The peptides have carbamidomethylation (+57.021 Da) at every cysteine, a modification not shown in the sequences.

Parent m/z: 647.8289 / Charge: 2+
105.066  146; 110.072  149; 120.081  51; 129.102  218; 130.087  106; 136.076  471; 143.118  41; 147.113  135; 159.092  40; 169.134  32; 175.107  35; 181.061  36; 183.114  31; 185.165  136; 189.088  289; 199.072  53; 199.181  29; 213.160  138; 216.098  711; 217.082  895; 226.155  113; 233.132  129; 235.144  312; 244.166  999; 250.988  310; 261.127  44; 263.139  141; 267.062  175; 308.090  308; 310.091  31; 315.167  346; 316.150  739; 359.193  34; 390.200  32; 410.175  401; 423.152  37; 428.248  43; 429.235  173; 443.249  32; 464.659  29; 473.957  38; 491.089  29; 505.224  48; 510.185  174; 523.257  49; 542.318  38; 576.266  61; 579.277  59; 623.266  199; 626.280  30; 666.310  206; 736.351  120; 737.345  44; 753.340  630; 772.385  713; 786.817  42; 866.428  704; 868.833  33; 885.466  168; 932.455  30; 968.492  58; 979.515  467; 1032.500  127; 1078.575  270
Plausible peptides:
1. SQ[+0.9840]VILSSGYDPK (secure)
Modifications: deamidation on Q2; Elemental formula: C57H91N13O21; Calculated monoisotopic mass: 1293.6452 Da; Mass error: -1.5 ppm; Matched intensity: 55%; Measured neutral mass: 1293.643 Da; Order not fixed by the main ion series: S1-Q2, G8-Y9
Peak annotations: 129.102 [y1-H2O] | 130.087 [y1-NH3] | 136.076 [imm Y] | 147.113 [y1] | 185.165 [internal-VI-CO] | 189.088 [a2] | 199.072 [b2-H2O] | 213.160 [internal-VI] | 217.082 [b2] | 226.155 [y2-H2O] | 244.166 [y2] | 316.150 [b3] | 359.193 [y3] | 423.152 [internal-SGYD] | 429.235 [b4] | 542.318 [b5] | 579.277 [y5] | 666.310 [y6] | 753.340 [y7] | 866.428 [y8] | 979.515 [y9] | 1078.575 [y10]

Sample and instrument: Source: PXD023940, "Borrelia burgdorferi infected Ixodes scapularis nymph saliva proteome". Sample conditions: organism: Ixodes scapularis; material: saliva. The peptides come from proteins digested with trypsin. Acquisition was done on Q Exactive.